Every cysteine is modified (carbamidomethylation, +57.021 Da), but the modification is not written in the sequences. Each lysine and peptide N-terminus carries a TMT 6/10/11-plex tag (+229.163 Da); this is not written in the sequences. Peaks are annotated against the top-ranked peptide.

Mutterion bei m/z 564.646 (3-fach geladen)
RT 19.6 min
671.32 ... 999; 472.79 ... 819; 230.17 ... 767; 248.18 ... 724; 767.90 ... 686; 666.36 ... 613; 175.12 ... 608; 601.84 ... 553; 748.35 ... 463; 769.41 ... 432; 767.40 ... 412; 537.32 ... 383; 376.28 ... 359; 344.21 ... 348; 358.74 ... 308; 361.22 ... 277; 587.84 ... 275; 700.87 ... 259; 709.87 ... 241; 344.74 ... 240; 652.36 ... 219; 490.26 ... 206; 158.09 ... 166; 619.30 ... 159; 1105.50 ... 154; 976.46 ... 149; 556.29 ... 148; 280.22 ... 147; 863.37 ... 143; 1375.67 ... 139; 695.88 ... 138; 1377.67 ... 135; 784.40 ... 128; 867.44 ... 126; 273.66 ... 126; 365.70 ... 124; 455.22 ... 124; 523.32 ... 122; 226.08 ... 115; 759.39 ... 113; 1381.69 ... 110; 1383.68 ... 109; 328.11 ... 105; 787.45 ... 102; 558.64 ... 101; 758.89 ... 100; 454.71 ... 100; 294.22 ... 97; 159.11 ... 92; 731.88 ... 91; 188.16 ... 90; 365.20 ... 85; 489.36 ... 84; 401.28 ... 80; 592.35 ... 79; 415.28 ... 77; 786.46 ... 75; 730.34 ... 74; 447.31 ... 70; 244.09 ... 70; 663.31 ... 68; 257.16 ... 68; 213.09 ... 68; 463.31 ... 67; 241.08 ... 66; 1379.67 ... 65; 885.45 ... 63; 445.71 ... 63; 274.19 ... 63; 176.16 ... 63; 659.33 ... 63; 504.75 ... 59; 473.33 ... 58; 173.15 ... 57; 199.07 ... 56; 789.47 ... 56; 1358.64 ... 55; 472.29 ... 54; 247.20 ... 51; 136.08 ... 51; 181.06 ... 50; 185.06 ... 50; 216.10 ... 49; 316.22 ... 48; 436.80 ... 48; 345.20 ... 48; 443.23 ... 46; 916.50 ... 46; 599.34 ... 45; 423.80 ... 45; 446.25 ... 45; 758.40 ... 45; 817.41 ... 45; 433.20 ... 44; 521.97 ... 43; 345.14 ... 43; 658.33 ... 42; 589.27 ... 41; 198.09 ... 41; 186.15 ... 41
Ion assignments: 472.79 b4++, 230.17 intact tag, 666.36 b7++, 175.12 y1, 601.84 b6++, 748.35 y6, 537.32 b5++, 358.74 b2++, 361.22 y3, 700.87 b8-H2O++, 709.87 b8++, 490.26 y4, 158.09 y1-NH3, 619.30 y5, 1105.50 y9, 976.46 y8, 863.37 y7, 558.64 parent-H2O+++, 294.22 b1++, 415.28 b3++, 730.34 y6-H2O, 257.16 y2-NH3, 274.19 y2
Ranking:
* KELDEEESVR 0.99
Modifications: only the fixed ones
Molecular formula: C66[13C]8H124N16[15N]2O26
Calculated mass: 1690.9143 Da
Share of listed intensity explained: 41%
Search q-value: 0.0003
Source protein: KIF-binding protein (Kifbp, Q4G074)
Position in protein: 346-355
Species: Rattus norvegicus
Precursor neutral mass: 1690.916 Da
Residues whose order the peaks leave open: none

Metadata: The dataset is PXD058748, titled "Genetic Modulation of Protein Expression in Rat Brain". Sample source (organism): Rattus norvegicus. Sample details: material: whole brain. The protease here was trypsin. Instrument: Orbitrap Fusion (fragmentation by HCD).